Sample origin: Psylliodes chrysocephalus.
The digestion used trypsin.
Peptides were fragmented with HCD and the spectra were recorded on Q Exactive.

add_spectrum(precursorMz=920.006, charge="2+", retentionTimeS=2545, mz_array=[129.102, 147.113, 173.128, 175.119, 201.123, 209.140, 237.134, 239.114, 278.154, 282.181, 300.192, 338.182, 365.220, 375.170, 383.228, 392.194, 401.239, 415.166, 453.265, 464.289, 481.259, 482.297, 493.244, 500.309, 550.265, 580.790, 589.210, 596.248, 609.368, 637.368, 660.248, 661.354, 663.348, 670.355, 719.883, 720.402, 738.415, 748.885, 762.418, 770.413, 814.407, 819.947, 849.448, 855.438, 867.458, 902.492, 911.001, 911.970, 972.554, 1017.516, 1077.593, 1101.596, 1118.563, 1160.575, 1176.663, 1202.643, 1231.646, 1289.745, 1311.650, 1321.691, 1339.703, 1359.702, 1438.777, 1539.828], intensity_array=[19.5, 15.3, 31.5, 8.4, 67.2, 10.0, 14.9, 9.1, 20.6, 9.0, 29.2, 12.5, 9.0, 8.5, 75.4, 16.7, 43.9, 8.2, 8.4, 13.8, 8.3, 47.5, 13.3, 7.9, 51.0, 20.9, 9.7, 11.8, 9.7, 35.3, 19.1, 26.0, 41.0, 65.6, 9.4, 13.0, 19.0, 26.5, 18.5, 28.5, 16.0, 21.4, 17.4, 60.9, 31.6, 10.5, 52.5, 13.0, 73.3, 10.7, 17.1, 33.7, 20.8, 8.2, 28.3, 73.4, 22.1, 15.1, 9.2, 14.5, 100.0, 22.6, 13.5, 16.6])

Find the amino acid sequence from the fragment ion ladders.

A neutral mass of 1837.997 Da follows from the precursor at m/z 920.006 with charge 2+.

y ladder (C-terminus first), start = water + proton (19.018):
y1 147.113: +128.095 = K
y2 278.154: +131.041 = M
y3 392.194: +114.040 = N
y4 493.244: +101.050 = T
y5 550.265: +57.021 = G
y6 663.348: +113.083 = L/I
y7 762.418: +99.070 = V
y9 972.554: +210.136 = maybe L/I + P; order not shown
y10 1101.596: +129.042 = E
y11 1202.643: +101.047 = T
y12 1339.703: +137.060 = H
y13 1438.777: +99.074 = V
y14 1539.828: +101.051 = T
Step from the last y ion to MH+: 299.18 = maybe L/I + W; order not shown

b series, read from the N-terminus, starting from a proton (1.007):
b2 201.123: +200.116 = maybe L/I + S, or T + V; order not shown
b3 300.192: +99.069 = V
b4 401.239: +101.047 = T
b5 500.309: +99.070 = V
b6 637.368: +137.059 = H
b7 738.415: +101.047 = T
b8 867.458: +129.043 = E
b10 1077.593: +210.135 = maybe L/I + P; order not shown
b11 1176.663: +99.070 = V
b12 1289.745: +113.082 = L/I

These singly charged ions give only part of the sequence: <200.116>VTVHTE<210.135>VLGTNMK. I and L are not distinguished.

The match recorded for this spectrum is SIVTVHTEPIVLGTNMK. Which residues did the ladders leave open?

SI accounts for the 200.116 gap (calc. 200.116).
PI accounts for the 210.135 gap (calc. 210.137).
Calculated mass 1837.997 Da; observed 1837.997 Da.

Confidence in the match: confident, 99%
Peak assignments: {"129.102": "y1-H2O", "147.113": "y1", "173.128": "a2", "201.123": "b2", "209.140": "internal VH-CO", "237.134": "internal VH", "239.114": "internal HT", "278.154": "y2", "282.181": "b3-H2O", "300.192": "b3", "338.182": "internal TVH", "375.170": "y3-NH3", "383.228": "b4-H2O", "392.194": "y3", "401.239": "b4", "482.297": "b5-H2O", "493.244": "y4", "500.309": "b5", "550.265": "y5", "609.368": "a6", "637.368": "b6", "661.354": "y12-H2O++", "663.348": "y6", "670.355": "y12++", "719.883": "y13++", "720.402": "b7-H2O", "738.415": "b7", "762.418": "y7", "770.413": "y14++", "819.947": "y15++", "849.448": "b8-H2O", "867.458": "b8", "911.001": "prec-H2O++", "972.554": "y9", "1077.593": "b10", "1101.596": "y10", "1176.663": "b11", "1202.643": "y11", "1289.745": "b12", "1321.691": "y12-H2O", "1339.703": "y12", "1438.777": "y13", "1539.828": "y14"}